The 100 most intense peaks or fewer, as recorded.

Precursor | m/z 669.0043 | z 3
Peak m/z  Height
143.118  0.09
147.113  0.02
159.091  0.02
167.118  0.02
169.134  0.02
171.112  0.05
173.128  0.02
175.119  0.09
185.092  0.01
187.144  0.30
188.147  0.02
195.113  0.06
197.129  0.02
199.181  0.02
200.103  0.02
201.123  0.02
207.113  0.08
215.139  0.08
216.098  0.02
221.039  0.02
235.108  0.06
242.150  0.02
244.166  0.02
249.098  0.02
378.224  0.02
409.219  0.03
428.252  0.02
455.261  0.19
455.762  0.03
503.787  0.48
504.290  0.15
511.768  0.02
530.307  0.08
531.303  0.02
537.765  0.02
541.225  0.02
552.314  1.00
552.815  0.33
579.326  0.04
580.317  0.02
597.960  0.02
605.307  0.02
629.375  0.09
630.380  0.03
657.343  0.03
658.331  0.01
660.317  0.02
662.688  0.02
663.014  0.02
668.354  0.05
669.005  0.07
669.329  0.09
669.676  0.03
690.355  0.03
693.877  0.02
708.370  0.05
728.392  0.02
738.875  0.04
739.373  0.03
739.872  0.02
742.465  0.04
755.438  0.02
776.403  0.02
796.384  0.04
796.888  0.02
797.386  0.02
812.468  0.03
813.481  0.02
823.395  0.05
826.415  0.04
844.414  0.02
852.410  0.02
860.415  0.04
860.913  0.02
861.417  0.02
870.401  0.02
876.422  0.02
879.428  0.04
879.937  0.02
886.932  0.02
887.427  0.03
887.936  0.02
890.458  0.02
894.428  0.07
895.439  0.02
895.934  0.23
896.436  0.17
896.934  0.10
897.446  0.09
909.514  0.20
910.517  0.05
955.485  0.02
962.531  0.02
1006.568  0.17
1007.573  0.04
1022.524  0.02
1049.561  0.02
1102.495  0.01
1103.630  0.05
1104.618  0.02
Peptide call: not identified
Observed mass: 2003.991 Da

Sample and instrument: Taxonomy: Homo sapiens. GFP-Trap pull-down from transfected HEK293 lysates, on-bead trypsin/LysC digestion, C18 StageTip desalting; nanoLC (50 cm C18, 91 min gradient) on Q Exactive HF-X, data-dependent top-20 HCD, label-free quantification. Sample details: strain: HEK293; material: cell lysate; extract: GFP-Trap affinity pull-down. The protein sample was treated with trypsin for digestion. Spectra were acquired by HCD fragmentation; the instrument was Q Exactive HF-X.